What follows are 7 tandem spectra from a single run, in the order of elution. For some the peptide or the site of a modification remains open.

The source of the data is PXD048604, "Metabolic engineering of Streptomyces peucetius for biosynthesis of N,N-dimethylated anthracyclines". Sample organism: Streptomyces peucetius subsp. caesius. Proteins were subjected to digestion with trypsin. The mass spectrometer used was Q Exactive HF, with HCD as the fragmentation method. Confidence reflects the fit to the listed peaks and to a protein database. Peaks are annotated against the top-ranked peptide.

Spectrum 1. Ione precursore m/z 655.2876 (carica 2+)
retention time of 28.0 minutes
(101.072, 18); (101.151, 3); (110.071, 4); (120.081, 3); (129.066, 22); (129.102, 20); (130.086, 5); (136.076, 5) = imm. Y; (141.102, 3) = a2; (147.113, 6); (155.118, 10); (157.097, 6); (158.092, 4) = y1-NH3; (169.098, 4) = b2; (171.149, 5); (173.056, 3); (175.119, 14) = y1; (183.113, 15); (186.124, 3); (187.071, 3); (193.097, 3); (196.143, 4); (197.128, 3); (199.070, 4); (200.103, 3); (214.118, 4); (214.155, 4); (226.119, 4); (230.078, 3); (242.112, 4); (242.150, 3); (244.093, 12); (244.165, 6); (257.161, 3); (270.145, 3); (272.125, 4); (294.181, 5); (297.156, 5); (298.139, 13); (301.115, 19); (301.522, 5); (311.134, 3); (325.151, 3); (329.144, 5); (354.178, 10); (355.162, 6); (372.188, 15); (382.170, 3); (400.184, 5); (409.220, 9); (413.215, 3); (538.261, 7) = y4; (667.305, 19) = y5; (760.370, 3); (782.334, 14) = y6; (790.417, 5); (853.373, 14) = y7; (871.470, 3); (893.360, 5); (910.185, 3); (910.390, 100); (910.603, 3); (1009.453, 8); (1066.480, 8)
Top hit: APAESADEAYER picked at isotope +1 - 0.90
Elemental formula: C54H81N15O23

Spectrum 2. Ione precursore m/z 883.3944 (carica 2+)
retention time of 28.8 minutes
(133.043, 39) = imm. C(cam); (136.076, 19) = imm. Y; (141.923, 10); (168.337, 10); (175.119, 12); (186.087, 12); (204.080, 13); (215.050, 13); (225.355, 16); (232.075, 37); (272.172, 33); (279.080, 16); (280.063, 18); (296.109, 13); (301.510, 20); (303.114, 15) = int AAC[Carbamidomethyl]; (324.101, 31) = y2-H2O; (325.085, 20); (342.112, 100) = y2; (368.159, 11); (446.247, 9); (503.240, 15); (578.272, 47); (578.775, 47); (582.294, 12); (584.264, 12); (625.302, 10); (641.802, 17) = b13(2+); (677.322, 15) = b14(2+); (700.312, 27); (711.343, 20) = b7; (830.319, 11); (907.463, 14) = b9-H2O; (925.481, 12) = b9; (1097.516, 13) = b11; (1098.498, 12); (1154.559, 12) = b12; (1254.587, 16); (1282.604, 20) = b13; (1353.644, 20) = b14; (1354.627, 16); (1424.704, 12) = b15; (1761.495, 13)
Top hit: VTSNAHTLTGDGQAAC[Carbamidomethyl]Y - 0.90
Elemental formula: C72H112N22O28S | Precursor error: +0.3 ppm | Source protein: Succinate dehydrogenase flavoprotein subunit (sdhA, A0ABY6ICP4) | Protein positions: 211-227 | Peptide ends: one end was not made by the enzyme

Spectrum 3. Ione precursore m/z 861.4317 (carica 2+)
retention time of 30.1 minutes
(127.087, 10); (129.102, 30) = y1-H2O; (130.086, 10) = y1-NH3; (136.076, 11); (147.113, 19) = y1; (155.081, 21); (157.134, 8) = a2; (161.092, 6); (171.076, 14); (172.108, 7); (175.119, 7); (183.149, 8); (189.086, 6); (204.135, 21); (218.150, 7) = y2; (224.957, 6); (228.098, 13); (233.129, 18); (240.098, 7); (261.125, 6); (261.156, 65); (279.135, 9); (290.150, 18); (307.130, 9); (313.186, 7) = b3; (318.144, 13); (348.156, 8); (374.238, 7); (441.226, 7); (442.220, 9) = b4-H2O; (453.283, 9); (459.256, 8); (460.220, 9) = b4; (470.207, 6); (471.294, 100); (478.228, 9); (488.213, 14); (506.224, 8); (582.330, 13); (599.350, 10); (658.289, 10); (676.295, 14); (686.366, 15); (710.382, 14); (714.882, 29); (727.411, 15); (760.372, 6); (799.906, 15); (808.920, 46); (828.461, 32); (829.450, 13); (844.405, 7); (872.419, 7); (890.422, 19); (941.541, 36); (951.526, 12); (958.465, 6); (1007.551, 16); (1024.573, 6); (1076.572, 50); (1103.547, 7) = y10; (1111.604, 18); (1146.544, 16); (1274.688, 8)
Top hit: ALQM[Oxidation]GTSHELGTNFAK picked at isotope +1 - 0.55

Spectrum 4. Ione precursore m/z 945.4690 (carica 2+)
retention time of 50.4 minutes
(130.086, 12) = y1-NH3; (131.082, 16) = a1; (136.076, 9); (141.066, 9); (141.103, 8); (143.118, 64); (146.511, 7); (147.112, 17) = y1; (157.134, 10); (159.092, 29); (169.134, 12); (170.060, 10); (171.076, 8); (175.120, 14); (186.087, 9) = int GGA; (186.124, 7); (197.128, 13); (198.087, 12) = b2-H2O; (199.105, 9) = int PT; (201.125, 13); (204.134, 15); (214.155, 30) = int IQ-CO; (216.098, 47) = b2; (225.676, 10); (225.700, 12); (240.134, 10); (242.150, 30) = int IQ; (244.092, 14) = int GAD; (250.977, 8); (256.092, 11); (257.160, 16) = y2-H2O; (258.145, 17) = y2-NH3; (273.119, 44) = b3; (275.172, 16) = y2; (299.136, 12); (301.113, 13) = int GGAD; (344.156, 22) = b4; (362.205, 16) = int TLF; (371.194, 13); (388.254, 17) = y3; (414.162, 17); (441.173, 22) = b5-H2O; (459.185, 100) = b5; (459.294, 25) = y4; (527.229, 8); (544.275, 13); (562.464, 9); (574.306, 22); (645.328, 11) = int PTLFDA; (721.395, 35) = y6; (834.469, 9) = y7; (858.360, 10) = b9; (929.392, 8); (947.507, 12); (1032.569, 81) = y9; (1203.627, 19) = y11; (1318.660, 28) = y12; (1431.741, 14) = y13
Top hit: [Carbamidomethyl]-TGGADIDGNPTLFDAIQK - 0.70

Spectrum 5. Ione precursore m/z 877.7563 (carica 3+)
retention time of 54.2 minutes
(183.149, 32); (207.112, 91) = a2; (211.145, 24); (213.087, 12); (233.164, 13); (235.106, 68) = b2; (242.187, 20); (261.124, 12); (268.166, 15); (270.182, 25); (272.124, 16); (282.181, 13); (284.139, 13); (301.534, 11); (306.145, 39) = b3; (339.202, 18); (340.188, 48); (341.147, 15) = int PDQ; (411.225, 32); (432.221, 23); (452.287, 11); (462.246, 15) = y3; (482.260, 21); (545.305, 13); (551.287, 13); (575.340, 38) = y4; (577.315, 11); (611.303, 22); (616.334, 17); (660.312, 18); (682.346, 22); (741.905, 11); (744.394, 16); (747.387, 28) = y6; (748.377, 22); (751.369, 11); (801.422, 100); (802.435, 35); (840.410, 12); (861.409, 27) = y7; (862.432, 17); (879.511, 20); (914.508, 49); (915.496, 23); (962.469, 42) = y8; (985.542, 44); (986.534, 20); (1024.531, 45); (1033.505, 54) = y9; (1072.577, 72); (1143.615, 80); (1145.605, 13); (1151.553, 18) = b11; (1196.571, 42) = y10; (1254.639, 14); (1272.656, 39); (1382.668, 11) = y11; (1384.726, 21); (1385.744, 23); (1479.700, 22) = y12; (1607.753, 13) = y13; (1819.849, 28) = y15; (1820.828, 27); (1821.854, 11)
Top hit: YAAASLPHPDQPWYATNGDIWTR picked at isotope +1 - 0.99
Elemental formula: C121H168N32O35

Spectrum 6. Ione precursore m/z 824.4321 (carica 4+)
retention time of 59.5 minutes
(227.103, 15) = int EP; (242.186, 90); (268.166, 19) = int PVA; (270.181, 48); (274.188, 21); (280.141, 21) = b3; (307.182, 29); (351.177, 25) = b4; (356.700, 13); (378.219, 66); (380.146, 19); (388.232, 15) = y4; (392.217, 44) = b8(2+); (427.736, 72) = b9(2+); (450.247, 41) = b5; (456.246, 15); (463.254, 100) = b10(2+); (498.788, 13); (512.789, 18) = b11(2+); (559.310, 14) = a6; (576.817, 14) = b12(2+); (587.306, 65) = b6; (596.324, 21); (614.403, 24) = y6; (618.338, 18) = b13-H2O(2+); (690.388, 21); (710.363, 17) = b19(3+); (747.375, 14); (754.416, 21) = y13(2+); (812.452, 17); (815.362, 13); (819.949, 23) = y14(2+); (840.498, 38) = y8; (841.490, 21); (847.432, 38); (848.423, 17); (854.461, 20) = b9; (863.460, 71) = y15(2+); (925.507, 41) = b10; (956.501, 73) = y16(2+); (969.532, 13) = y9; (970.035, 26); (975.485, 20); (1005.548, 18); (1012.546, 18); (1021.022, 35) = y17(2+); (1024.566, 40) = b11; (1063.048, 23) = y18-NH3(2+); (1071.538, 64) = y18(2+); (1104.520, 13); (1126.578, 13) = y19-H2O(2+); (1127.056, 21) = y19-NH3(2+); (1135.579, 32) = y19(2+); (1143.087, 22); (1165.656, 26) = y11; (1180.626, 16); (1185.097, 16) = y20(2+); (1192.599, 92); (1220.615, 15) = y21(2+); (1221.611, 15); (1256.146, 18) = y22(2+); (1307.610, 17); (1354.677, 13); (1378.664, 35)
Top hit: AAHAVHPVAAVQTEWSMWRPVEPELLAAAR picked at isotope +1 - 0.99
Elemental formula: C149H229N43O40S

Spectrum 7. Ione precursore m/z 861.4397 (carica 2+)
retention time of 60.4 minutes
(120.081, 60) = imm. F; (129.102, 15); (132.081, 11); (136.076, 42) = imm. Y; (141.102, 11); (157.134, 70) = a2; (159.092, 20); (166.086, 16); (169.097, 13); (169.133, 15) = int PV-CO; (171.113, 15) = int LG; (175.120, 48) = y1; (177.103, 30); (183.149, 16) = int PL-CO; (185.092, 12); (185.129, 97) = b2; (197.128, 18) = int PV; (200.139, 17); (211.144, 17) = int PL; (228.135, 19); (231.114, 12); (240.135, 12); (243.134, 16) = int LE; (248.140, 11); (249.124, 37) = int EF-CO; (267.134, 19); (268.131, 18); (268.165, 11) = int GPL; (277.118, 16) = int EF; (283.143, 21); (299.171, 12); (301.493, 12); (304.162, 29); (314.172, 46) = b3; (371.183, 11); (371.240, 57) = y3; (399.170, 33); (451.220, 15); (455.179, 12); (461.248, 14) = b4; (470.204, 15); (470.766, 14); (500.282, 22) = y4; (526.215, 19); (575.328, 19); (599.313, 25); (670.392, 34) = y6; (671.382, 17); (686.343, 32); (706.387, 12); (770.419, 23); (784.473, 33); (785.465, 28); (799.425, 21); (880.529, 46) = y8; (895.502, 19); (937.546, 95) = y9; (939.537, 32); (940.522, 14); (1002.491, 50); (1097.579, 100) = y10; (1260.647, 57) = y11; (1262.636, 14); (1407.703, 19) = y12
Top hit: ALEFYC[Carbamidomethyl]GPLGLEPVR picked at isotope +1 - 0.99
Elemental formula: C79H121N19O22S